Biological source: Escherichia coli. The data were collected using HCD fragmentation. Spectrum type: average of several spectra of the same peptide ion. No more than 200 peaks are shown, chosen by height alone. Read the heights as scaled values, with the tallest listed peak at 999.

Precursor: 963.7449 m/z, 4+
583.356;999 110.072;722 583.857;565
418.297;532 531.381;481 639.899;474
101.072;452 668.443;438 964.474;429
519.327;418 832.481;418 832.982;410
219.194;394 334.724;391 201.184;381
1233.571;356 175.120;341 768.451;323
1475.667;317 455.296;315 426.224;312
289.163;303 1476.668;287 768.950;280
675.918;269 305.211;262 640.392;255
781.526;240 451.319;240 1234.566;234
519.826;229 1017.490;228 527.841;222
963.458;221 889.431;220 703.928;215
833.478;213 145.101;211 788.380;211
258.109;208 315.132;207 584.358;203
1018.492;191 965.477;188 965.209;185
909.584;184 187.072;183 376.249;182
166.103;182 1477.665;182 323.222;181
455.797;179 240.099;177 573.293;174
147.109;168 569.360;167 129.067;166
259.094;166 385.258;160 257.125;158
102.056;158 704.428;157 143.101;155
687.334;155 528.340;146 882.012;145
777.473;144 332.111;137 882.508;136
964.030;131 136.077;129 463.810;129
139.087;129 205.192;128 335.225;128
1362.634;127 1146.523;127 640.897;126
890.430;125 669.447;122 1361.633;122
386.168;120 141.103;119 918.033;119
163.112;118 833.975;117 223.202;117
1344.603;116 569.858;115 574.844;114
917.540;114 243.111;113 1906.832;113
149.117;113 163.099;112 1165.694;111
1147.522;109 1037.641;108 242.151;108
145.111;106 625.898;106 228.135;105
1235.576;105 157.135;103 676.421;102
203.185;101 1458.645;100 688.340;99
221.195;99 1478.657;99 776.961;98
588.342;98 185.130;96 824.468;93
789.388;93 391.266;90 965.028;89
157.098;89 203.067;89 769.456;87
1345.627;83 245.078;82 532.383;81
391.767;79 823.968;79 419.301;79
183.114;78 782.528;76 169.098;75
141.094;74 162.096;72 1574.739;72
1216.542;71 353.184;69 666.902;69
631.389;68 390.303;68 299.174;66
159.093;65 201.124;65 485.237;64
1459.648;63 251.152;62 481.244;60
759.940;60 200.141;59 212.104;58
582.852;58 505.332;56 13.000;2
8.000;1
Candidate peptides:
1. (+304.21)-ILHIQQQLAGEQVALSDEVNQSEQTTNFHNR [confident]
Molecular formula: C157[13C]7H263N50[15N]O56; Backbone bonds with an ion: 26 of 30; Protein: Glutaminase 1 (glsA1, P77454); Residues: 139-169; Organism: Escherichia coli
Marked peaks: 175.12 y1, 289.16 y2, 426.22 y3, 573.29 y4, 687.33 y5, 788.38 y6, 889.43 y7, 1017.49 y8, 1146.52 y9, 1233.57 y10, 1361.63 y11, 1475.67 y12, 1574.74 y13, 418.30 b1, 531.38 b2, 668.44 b3, 334.72 b3 2+, 781.53 b4, 391.27 b4 2+, 909.58 b5, 455.30 b5 2+, 1037.64 b6, 519.33 b6 2+, 1165.69 b7, 583.36 b7 2+, 639.90 b8 2+, 703.93 b10 2+, 768.45 b11 2+, 832.48 b12 2+, 882.01 b13 2+, 917.54 b14 2+, 1216.54 y10-NH3, 1344.60 y11-NH3, 1458.65 y12-NH3, 574.84 b7-NH3 2+, 631.39 b8-NH3 2+, 666.90 b9-NH3 2+, 759.94 b11-NH3 2+, 823.97 b12-NH3 2+, 390.30 a1, 129.07 int(AG), 157.14 int(LA-CO), 183.11 int(LS-H2O), 185.13 int(LA), 187.07 int(GE), 200.14 int(QV-CO), 201.12 int(LS), 203.07 int(SD), 228.14 int(QV), 240.10 int(EQ-H2O), 242.15 int(IQ), 243.11 int(NQ), 245.08 int(DE), 251.15 int(LH), 257.13 int(QQ), 258.11 int(EQ), 299.17 int(QVA), 315.13 int(GEQ), 332.11 int(SDE), 386.17 int(AGEQ), 101.07 Imm-Q, 102.06 Imm-E, 110.07 Imm-H, 305.21 cleaved tag, 335.23 b3 2+ iso1, 391.77 b4 2+ iso1, 419.30 b1 iso1, 455.80 b5 2+ iso1, 519.83 b6 2+ iso1, 532.38 b2 iso1, 583.86 b7 2+ iso1, 584.36 b7 2+ iso2, 640.39 b8 2+ iso1, 640.90 b8 2+ iso2, 669.45 b3 iso1, 688.34 y5 iso1, 704.43 b10 2+ iso1, 768.95 b11 2+ iso1, 769.46 b11 2+ iso2, 782.53 b4 iso1, 789.39 y6 iso1, 824.47 b12-NH3 2+ iso1, 832.98 b12 2+ iso1, 833.48 b12 2+ iso2, 833.98 b12 2+ iso3, 882.51 b13 2+ iso1, 890.43 y7 iso1, 918.03 b14 2+ iso1, 1018.49 y8 iso1, 1147.52 y9 iso1, 1234.57 y10 iso1, 1235.58 y10 iso2, 1345.63 y11-NH3 iso1, 1362.63 y11 iso1, 1459.65 y12-NH3 iso1, 1476.67 y12 iso1, 1477.67 y12 iso2, 1478.66 y12 iso3